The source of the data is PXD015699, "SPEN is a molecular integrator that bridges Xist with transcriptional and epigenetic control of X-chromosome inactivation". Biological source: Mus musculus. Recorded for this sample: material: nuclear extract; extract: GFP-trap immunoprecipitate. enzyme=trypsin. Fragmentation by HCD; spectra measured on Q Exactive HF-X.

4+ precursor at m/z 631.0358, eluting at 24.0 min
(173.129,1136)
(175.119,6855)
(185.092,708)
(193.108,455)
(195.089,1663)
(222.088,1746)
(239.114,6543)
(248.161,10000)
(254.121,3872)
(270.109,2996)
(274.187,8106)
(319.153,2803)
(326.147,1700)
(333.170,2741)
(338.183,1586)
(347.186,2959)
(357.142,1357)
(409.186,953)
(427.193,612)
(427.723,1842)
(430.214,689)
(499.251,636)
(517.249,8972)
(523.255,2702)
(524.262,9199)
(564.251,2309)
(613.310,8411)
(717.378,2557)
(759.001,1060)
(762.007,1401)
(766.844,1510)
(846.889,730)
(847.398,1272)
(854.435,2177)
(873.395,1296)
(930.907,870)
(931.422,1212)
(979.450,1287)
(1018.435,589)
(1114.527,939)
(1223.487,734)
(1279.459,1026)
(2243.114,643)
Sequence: THSTHPDDEDSGPYKHISPGDTK
Probability: 90%
Formula: C106H157N31O41 | Theoretical neutral mass: 2520.1153 Da | Mass error: -0.5 ppm | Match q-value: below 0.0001 | From protein: DNA-directed RNA polymerase II subunit RPB1 (Polr2a, P08775) | Residues: 605-627 | Observed mass: 2520.114 Da | Order taken from the database: T1-H2, D8-G12, P13-K15, I17-D21, T22-K23
Ions assigned:
- y2, 248.161
- y7, 717.378
- y8, 854.435
- y8 2+, 427.723
- y16 2+, 873.395
- y17 2+, 930.907
- y18 2+, 979.450
- b2, 239.114
- b3, 326.147
- b4, 427.193
- b5, 564.251
- b12, 1279.459
- y5-H2O, 499.251
- y11-NH3 2+, 613.310
- b4-H2O, 409.186
- internal PGD, 270.109
- internal HIS, 338.183
- internal DSGP, 357.142